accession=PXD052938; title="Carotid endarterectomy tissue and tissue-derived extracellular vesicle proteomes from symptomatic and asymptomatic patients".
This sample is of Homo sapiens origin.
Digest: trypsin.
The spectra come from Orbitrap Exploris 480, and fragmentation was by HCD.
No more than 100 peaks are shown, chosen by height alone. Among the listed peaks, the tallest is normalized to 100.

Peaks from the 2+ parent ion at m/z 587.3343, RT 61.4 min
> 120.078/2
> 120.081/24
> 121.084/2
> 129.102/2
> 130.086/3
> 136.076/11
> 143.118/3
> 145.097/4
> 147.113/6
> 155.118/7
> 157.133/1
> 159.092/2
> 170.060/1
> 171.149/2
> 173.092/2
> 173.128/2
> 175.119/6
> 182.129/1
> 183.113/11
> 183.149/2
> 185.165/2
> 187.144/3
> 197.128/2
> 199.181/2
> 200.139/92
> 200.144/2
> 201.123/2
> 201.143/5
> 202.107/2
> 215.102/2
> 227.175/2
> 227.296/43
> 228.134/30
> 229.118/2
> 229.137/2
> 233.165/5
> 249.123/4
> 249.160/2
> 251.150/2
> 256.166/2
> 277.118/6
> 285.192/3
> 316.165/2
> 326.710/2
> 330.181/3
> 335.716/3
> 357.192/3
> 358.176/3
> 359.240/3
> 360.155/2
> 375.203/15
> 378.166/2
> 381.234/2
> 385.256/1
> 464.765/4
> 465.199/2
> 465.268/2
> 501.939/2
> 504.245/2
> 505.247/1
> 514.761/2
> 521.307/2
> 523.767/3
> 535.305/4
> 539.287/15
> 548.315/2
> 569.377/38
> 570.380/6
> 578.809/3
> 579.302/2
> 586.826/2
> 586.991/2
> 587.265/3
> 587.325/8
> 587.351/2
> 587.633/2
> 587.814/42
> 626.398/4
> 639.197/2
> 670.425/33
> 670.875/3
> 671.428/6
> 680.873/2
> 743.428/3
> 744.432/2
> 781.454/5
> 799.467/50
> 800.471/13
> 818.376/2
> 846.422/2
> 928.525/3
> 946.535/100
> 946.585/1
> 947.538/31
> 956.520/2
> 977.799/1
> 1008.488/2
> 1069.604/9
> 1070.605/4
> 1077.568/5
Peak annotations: 175.119 = y1 +R, 359.240 = y3 +LA, 569.377 = y5 +PI, 285.192 = y5^2+, 670.425 = y6 +T, 335.716 = y6^2+, 799.467 = y7 +E, 946.535 = y8 +F, 228.134 = b2 +NL, 375.203 = b3 +F, 504.245 = b4 +E, 326.710 = y6-H2O^2+, 781.454 = y7-H2O, 464.765 = y8-H2O^2+, 521.307 = y9-H2O^2+, 357.192 = b3-H2O, 358.176 = b3-NH3, 200.139 = a2, 199.181 = int IL-CO, 227.175 = int IL, 249.123 = int FE-CO, 277.118 = int FE, 360.155 = int FET-H2O, 378.166 = int FET, 120.081 = Imm-F, 121.084 = Imm-F M+1, 201.143 = a2 M+1, 229.137 = b2 M+1, 465.268 = y8-H2O^2+ M+1, 505.247 = b4 M+1, 570.380 = y5 M+1, 671.428 = y6 M+1, 800.471 = y7 M+1, 947.538 = y8 M+1
Assignment: NLFETPILAR, probability 99%
Formula: C54H88N14O15
Calculated mass: 1172.6554 Da
Share of listed intensity explained: 64%
Backbone bonds with an ion: 6 of 9
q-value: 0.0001
Organism: Homo sapiens
Precursor neutral mass: 1172.654 Da
Residues whose order the peaks leave open: N1-L2, P6-I7, L8-A9